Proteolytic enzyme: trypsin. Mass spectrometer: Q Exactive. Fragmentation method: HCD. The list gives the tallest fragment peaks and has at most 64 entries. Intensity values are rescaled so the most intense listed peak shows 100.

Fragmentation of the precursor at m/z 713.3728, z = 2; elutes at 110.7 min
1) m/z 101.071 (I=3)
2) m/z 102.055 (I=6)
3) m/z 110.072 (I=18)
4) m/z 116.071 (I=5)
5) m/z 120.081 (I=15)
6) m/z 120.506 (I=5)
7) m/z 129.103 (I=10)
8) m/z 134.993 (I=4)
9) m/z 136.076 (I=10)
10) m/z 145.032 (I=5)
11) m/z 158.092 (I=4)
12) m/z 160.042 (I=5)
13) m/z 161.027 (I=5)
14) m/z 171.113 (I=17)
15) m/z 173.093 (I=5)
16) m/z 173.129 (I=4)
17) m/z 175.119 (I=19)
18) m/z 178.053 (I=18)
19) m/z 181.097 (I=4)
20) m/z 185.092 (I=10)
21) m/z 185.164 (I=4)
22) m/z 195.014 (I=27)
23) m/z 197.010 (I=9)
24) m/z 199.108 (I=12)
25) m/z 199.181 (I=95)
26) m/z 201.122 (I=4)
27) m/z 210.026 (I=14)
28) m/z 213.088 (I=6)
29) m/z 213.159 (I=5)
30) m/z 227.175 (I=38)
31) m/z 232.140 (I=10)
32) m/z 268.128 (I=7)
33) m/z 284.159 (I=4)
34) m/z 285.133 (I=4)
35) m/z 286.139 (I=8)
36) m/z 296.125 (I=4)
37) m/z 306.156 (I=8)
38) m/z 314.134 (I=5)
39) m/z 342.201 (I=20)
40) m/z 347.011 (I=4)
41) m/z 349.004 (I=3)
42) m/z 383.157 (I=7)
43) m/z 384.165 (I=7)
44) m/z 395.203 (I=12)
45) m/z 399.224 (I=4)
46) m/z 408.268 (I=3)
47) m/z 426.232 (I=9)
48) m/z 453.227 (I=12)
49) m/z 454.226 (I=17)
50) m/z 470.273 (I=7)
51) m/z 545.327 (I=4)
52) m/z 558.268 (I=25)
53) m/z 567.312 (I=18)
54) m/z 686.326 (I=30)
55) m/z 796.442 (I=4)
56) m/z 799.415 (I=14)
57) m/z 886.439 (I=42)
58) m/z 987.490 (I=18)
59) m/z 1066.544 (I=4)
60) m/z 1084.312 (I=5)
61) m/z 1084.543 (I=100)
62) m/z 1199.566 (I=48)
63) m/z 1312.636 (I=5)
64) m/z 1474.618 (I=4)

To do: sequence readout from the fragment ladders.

In neutral form, the 2+ precursor at m/z 713.3728 has a mass of 1424.731 Da.

Starting from water plus a proton (19.018), the y series reads from the C-terminus:
y1 175.119: +156.101 = R
y2 232.140: +57.021 = G
y3 395.203: +163.063 = Y
y4 558.268: +163.065 = Y
y5 686.326: +128.058 = Q
y6 799.415: +113.089 = L/I
y7 886.439: +87.024 = S
y8 987.490: +101.051 = T
y9 1084.543: +97.053 = P
y10 1199.566: +115.023 = D
Gap between the last y ion and the whole peptide (MH+): 226.17 = tentatively L/I + L/I

b ions: N-terminus first, starting mass one proton (1.007):
b2 227.175: +226.168 = tentatively L/I + L/I
b3 342.201: +115.026 = D

Together the steps give <gap 226.168>DPTSLQYYGR, with each open stretch written as its mass. Each L may be isoleucine.

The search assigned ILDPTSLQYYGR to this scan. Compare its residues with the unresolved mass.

Gap 226.168 -> IL (226.168)
Calculated mass 1424.730 Da; observed 1424.731 Da.

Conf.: very strong, 99%
Assignments: y1 (175.119) | y2 (232.140) | y3 (395.203) | y4 (558.268) | y5 (686.326) | y6 (799.415) | y7 (886.439) | y8 (987.490) | y9 (1084.543) | y10 (1199.566) | b2 (227.175) | b3 (342.201) | y1-NH3 (158.092) | a2 (199.181) | int. PT-CO (171.113) | int. SL-CO (173.129) | int. PT-H2O (181.097) | int. DP-CO (185.092) | int. PT (199.108) | int. SL (201.122) | int. DP (213.088) | int. PTS-H2O (268.128) | int. PTS (286.139) | int. DPT-H2O (296.125) | int. DPT (314.134) | int. PTSL (399.224) | Imm-Q (101.071) | Imm-Y (136.076)